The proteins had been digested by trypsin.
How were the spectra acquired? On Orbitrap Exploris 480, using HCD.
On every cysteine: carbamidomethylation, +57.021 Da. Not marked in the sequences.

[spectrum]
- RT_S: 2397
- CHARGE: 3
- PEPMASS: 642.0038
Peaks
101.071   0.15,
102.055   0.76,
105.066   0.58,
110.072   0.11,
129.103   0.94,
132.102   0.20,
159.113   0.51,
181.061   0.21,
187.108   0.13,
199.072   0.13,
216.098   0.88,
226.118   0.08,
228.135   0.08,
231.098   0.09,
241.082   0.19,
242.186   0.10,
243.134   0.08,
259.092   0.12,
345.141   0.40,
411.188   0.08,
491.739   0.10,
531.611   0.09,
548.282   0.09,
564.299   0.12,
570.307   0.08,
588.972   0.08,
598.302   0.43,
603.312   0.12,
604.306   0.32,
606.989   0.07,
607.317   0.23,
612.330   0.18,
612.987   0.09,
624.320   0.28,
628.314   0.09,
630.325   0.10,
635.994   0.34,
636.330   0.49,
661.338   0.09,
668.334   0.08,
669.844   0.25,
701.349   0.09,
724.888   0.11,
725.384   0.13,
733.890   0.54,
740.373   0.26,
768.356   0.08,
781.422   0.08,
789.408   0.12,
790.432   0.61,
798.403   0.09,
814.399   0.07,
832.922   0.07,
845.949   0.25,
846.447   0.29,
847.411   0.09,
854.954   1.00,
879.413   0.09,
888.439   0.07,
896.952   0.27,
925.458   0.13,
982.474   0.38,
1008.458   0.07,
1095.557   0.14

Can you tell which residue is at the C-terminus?
Leucine or isoleucine [L/I].

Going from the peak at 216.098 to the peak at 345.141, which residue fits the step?
Taking the difference yields 129.043, in agreement with glutamate (E), residue mass 129.043.

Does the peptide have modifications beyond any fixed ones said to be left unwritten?
None.

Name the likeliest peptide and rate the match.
{"SQELKDKLGGQHRDAEL": "99%"}

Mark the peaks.
Q immonium 101.071
E immonium 102.055
H immonium 110.072
y1 132.102
b2-NH3 199.072
b2 216.098
internal LGG 228.135
internal LK 242.186
y2-H2O 243.134
b3 345.141
y9 2+ 491.739
y10 2+ 548.282
y15 3+ 570.307
y5 603.312
y11 2+ 612.330
precursor-H2O 3+ 635.994
precursor-NH3 3+ 636.330
y12 2+ 669.844
b6 701.349
y13-H2O 2+ 724.888
y13-NH3 2+ 725.384
y13 2+ 733.890
y6 740.373
y14-H2O 2+ 781.422
y14 2+ 790.432
y15-H2O 2+ 845.949
y15-NH3 2+ 846.447
y15 2+ 854.954
b16-NH3 2+ 888.439
b16 2+ 896.952
y8 925.458
y9 982.474
y10 1095.557